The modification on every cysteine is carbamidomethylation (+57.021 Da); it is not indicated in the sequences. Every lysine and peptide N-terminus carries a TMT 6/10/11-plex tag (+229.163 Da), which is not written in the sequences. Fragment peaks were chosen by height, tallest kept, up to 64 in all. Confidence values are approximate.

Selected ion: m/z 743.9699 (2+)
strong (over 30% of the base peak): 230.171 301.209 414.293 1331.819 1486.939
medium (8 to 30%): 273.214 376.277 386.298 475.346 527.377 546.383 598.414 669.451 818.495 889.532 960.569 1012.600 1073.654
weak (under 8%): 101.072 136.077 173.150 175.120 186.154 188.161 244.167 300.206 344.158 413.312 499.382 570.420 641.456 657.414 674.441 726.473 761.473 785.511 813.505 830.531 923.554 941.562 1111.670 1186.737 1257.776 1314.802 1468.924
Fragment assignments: 1486.939 = precursor; 230.171 = cleaved tag; 414.293 = b2; 301.209 = b1; 376.277 = y1; 527.377 = b3; 598.414 = b4; 960.569 = y8; 818.495 = y6; 1073.654 = y9; 273.214 = a1; 889.532 = y7; 669.451 = b5; 386.298 = a2; 475.346 = y2; 546.383 = y3; 1012.600 = b9; 1186.737 = y10; 941.562 = b8; 726.473 = b6; 1111.670 = b10; 813.505 = b7; 761.473 = y5; 674.441 = y4; 499.382 = a3; 923.554 = b8-H2O; 785.511 = a7; 570.420 = a4; 344.158 = internal-AGSQ; 657.414 = y4-NH3; 101.072 = immonium Q; 641.456 = a5
Top hit: AIIAAGSQAVK (0.99)
PTMs: only the fixed ones
Theoretical neutral mass: 1485.9285 Da
Mass error: -2.2 ppm
Share of listed intensity explained: 88%
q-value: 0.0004
From protein: Dihydrolipoyl dehydrogenase (pdhL, Q0KBV8)
Residues: 263-273
Taxon: Cupriavidus necator
Measured neutral mass: 1485.925 Da
Order not shown by the fragments: none

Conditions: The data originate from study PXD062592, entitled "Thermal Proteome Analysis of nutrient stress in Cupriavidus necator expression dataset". Organism of origin: Cupriavidus necator H16. Sample conditions: strain: H16; material: cells. Proteins were cut into peptides with trypsin. For these measurements the instrument was Q Exactive. Multiply charged fragments may be listed at their singly charged m/z, since the data were charge-deconvoluted.